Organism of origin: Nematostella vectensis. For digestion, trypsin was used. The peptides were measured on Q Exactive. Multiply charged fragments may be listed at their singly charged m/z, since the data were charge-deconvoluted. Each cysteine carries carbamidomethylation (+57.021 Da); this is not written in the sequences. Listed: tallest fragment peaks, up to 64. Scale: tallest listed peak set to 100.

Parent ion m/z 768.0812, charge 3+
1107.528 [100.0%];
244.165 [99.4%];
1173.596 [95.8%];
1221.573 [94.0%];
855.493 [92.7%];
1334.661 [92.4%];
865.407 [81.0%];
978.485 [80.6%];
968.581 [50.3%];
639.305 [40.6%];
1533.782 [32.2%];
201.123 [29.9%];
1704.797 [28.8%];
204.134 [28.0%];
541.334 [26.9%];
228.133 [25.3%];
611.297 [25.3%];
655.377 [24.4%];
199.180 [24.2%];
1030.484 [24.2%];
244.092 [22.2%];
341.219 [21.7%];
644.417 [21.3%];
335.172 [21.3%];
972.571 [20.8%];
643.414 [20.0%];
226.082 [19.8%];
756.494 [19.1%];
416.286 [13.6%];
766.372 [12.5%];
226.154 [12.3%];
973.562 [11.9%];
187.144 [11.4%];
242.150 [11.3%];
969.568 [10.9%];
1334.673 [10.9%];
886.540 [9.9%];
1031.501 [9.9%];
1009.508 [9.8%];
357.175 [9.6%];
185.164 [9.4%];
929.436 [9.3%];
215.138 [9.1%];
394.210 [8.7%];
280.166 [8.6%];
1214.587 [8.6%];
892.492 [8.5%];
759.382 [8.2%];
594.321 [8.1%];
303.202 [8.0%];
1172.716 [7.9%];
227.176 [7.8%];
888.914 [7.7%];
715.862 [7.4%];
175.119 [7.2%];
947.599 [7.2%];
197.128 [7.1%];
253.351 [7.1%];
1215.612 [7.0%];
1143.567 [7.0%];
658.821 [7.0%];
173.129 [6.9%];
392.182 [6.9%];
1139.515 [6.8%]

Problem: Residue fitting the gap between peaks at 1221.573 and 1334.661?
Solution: Difference 113.088, in line with leucine or isoleucine (L/I) (residue mass 113.084).

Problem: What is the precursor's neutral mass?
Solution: By the relation M = (m/z − 1.00728) × 3, M is 2301.222 Da.

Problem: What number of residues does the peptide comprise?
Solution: A total of 21 residues.

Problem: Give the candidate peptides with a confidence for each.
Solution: (ac)-ALSTHSPEIENLLSLNPSIPK
Certainty: 0.99

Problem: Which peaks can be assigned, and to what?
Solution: 173.129 = int(LS-CO), 199.180 = int(LL-CO), 201.123 = int(LS), 226.082 = int(EN-H2O), 226.154 = y2-H2O, 227.176 = int(LL), 228.133 = int(NL), 244.092 = int(EN), 244.165 = y2, 341.219 = int(NLL), 357.175 = int(IEN), 541.334 = y5, 611.297 = b11^2, 639.305 = b6, 655.377 = y6, 658.821 = b12-H2O^2, 715.862 = b13-NH3^2, 759.382 = b14-NH3^2, 855.493 = y8, 865.407 = b8, 968.581 = y9, 978.485 = b9, 1107.528 = b10, 1221.573 = b11, 1334.661 = b12

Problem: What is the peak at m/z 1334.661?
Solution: That peak, m/z 1334.661, is b12: the first 12 residues (ALSTHSPEIENL), charge 1+.